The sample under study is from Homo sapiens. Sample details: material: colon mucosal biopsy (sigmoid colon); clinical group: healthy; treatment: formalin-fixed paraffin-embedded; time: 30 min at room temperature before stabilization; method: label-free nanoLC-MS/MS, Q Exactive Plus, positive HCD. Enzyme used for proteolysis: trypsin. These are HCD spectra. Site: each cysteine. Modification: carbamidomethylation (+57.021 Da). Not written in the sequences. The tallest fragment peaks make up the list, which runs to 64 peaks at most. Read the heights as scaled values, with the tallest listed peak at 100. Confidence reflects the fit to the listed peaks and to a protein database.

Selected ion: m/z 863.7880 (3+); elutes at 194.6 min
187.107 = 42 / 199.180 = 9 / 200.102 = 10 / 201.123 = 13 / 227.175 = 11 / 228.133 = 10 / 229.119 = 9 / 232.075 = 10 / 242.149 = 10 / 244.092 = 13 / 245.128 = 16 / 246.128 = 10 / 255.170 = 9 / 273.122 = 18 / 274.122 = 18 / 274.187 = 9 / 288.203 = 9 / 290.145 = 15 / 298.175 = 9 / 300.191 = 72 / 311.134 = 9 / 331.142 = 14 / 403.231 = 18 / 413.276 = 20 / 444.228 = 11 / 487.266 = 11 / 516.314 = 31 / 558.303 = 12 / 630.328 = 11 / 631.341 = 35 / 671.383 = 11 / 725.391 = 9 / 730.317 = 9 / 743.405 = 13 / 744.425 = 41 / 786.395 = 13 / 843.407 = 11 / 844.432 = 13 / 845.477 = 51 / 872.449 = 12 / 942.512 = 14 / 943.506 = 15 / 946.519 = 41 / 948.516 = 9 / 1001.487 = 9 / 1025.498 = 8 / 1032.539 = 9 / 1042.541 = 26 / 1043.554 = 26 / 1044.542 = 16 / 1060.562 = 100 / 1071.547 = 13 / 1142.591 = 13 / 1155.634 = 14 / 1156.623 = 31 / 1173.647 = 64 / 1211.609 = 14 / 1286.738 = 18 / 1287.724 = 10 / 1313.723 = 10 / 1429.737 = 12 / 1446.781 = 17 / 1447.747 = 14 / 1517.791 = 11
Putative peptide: SVLLCGIEAQACILNTTLDLLDR picked at isotope +1 [0.90]
Modifications: only the fixed ones | Chemical formula: C110H190N30O37S2 | Share of listed intensity explained: 77% | Source protein: Isochorismatase domain-containing protein 2 (ISOC2, Q96AB3) | Position in protein: 103-125 | Species: Homo sapiens | Neutral mass: 2588.342 Da (M+1 peak) | Stretches of unproven order: S1-V2, C5-G6, D22-R23
Ions assigned: 1060.56 = y9 | 300.19 = b3 | 1173.65 = y10 | 845.48 = y7 | 187.11 = b2 | 946.52 = y8 | 744.43 = y6 | 631.34 = y5 | 1156.62 = y10-NH3 | 516.31 = y4 | 1043.55 = a10 | 1042.54 = y9-H2O | 413.28 = b4 | 274.12 = internal LC | 403.23 = y3 | 1286.74 = y11 | 273.12 = y2-NH3 | 1446.78 = y12 | 290.15 = y2 | 943.51 = b9 | 331.14 = internal LCG | 1155.63 = y10-H2O | 1071.55 = b10 | 1142.59 = b11 | 743.41 = b7 | 201.12 = internal LD-CO | 872.45 = b8 | 1429.74 = y12-NH3 | 1517.79 = y13 | 630.33 = b6 | 444.23 = internal LLCG | 227.18 = internal LL | 200.10 = internal AQ | 246.13 = internal LC-CO | 228.13 = internal LN | 232.08 = internal AC | 199.18 = internal LL-CO | 725.39 = b7-H2O | 229.12 = internal LD